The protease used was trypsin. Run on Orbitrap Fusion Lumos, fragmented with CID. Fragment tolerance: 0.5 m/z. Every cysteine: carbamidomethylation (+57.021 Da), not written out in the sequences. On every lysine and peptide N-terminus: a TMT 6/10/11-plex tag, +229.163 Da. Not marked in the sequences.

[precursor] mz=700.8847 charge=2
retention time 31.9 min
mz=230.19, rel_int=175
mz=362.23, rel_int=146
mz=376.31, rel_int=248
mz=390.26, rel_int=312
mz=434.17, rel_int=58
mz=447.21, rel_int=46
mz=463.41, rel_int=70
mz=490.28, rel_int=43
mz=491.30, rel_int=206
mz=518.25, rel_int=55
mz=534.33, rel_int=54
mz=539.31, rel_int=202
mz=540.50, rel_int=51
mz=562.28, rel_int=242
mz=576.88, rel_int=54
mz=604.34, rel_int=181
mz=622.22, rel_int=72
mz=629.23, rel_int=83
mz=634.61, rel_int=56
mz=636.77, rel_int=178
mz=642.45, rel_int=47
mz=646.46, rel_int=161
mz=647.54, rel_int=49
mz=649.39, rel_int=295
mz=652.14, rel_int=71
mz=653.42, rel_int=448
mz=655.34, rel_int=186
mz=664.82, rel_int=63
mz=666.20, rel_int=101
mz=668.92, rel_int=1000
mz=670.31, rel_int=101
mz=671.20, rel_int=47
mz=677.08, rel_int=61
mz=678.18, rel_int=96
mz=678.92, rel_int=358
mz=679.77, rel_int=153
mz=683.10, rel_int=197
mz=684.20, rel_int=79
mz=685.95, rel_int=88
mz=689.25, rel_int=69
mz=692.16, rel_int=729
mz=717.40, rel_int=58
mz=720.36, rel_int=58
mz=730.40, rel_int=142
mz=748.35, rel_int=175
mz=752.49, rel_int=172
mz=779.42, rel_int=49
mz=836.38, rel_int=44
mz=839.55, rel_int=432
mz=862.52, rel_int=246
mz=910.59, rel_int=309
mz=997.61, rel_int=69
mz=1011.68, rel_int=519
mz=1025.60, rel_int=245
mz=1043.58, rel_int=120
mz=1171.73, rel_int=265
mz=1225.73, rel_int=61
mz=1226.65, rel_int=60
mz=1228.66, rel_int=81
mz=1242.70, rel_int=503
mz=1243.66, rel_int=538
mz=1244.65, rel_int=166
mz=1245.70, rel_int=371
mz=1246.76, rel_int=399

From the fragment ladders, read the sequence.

The precursor ion at m/z 700.8847 carries charge 2+, so its neutral mass is 1399.755 Da.

Stepping through the y ions from the C-terminus, beginning from water plus a proton (19.018):
y1 376.31: +357.29 = K(+229.16)
y2 539.31: +163.00 = Y
y3 653.42: +114.11 = N
y4 752.49: +99.07 = V
y5 839.55: +87.06 = S
y6 910.59: +71.04 = A
y7 1011.68: +101.09 = T
MH+ exceeds the last y ion by 389.08, corresponding to C(+57.02) with the terminal +229.16

Here is the b series, read from the N-terminus and starting from a proton (1.007):
b1 390.26: +389.25 = C(+57.02) with the terminal +229.16
b2 491.30: +101.04 = T
b3 562.28: +70.98 = A
b4 649.39: +87.11 = S
b5 748.35: +98.96 = V
b6 862.52: +114.17 = N
b7 1025.60: +163.08 = Y
How far from the last b ion to MH+ minus water? 357.15 = K(+229.16)

The peptide that matches is CTASVNYK, with a calculated mass of 1399.754 Da.

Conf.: 99%
Peak annotations: 692.16 prec-18^2, 1011.68 y7, 653.42 y3, 839.55 y5, 390.26 b1, 910.59 y6, 649.39 b4, 376.31 y1, 862.52 b6, 1025.60 b7, 562.28 b3, 491.30 b2, 539.31 y2, 748.35 b5, 752.49 y4, 362.23 a1, 730.40 b5-18, 463.41 a2, 997.61 a7, 720.36 a5, 534.33 a3, 540.50 y2 M+1